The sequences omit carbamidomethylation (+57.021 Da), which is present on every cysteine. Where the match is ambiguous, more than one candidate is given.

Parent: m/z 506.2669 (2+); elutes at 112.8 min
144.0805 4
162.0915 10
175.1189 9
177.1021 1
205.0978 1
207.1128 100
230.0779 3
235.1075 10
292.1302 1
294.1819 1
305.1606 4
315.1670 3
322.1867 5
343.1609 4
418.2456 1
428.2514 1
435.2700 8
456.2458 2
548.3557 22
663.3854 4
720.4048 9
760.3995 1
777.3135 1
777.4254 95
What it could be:
  SFGGDILFR - secure
Elemental formula: C47H70N12O13 | Theoretical neutral mass: 1010.5185 Da | Precursor mass error: +0.7 ppm | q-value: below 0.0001 | Observed mass: 1010.519 Da | Residues the ladder does not order: S1-F2
Explained peaks: y1+ +R at 175.1189; y2+ +F at 322.1867; y3+ +L at 435.2700; y4+ +I at 548.3557; y5+ +D at 663.3854; y6+ +G at 720.4048; y7+ +G at 777.4254; b2+ +SF at 235.1075; b3+ +G at 292.1302; y2-NH3+ at 305.1606; y3-NH3+ at 418.2456; y7-NH3+ at 760.3995; a2+ at 207.1128; FG-CO internal at 177.1021; FG internal at 205.0978; GGD internal at 230.0779; GGDI internal at 343.1609

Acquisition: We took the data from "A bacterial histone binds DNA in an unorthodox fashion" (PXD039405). Recorded for this sample: organism: Bdellovibrio bacteriovorus; material: cells; extract: whole cell extract; method: Q Exactive, HCD, 120 min gradient. The sample was digested using trypsin. Frag. method: HCD.